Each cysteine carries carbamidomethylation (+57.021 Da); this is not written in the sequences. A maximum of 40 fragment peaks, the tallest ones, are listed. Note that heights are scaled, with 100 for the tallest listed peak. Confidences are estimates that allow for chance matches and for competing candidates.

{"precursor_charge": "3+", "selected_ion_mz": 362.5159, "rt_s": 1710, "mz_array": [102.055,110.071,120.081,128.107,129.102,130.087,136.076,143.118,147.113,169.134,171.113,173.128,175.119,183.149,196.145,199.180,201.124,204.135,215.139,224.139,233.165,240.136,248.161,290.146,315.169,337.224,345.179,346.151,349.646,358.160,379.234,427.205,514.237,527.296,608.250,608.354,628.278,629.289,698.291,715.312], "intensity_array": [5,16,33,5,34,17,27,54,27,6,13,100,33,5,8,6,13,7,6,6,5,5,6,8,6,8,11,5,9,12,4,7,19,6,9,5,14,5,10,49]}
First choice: SLGLSNSHDR
Estimated confidence: 0.99
Other contenders: none found
Mods: none; Chemical formula: C43H72N16O17; Calculated mass: 1084.5261 Da; Mass error: -0.2 ppm; Precursor neutral mass: 1084.526 Da
Interpreted peaks: 110.071 [imm(H)], 143.118 [int(LG-CO)], 171.113 [int(LG)], 173.128 [a2], 175.119 [y1], 201.124 [b2], 240.136 [b3-H2O], 290.146 [y2], 315.169 [int(LSN)], 349.646 [y6-NH3^2], 358.160 [y6^2], 427.205 [y3], 514.237 [y4], 628.278 [y5], 698.291 [y6-NH3], 715.312 [y6]

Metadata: The sample: run type: standard. Fragmentation | HCD. These are synthetic peptides, not a digest.